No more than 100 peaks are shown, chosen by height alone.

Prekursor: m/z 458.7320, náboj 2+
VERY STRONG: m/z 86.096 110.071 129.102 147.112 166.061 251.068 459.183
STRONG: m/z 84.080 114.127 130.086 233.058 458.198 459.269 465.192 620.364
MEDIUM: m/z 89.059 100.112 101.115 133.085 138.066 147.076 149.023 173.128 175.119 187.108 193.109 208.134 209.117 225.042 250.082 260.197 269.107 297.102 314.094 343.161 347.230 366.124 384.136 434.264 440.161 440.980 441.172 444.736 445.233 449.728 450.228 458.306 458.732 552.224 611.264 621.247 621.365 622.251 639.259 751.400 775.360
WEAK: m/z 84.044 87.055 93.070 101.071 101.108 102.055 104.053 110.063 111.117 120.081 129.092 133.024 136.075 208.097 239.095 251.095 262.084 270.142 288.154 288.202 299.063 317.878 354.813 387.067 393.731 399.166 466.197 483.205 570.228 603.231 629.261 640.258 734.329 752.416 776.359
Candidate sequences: {"[+27.9949]-HMSVSSIK": 0.90}
Modified residues: formylation on the N-terminus | Theoretical neutral mass: 915.4484 Da | Error: +1.1 ppm | Bonds covered: 7 of 7 | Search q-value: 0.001
Peak assignments: 84.080 (K-NH3 immonium); 86.096 (L/I immonium); 101.108 (K immonium); 104.053 (M immonium); 110.071 (H immonium); 129.102 (y1-H2O); 130.086 (y1-NH3); 138.066 (a1); 147.112 (y1); 166.061 (b1); 187.108 (SV internal); 209.117 (y4-NH3^2+); 260.197 (y2); 269.107 (a2); 288.154 (SSI internal); 297.102 (b2); 347.230 (y3); 366.124 (b3-H2O); 384.136 (b3); 434.264 (y4); 449.728 (precursor-H2O^2+); 450.228 (precursor-H2O^2+ iso1); 458.732 (precursor^2+); 465.192 (b4-H2O); 466.197 (b4-H2O iso1); 483.205 (b4); 552.224 (b5-H2O); 570.228 (b5); 620.364 (y6); 621.365 (y6 iso1); 639.259 (b6-H2O); 640.258 (b6-H2O iso1); 751.400 (y7)

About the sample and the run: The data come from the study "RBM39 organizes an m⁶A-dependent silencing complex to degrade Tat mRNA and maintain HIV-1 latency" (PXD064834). The sample comes from Homo sapiens. The study looks for host proteins that bind HIV-1 Tat RNA and help maintain latency. In latently infected J-Lat 10.6 cells, a biotinylated Tat-specific RNA probe was used for pull-down and compared with a control RNA probe. Bound proteins were identified by LC-MS/MS. The sample: strain: J-Lat 10.6 (latently HIV-1-infected Jurkat); material: cell lysate; extract: RNA pull-down eluate. Proteolysis was carried out with trypsin. The instrument was Orbitrap Fusion Lumos, and the fragmentation method was HCD.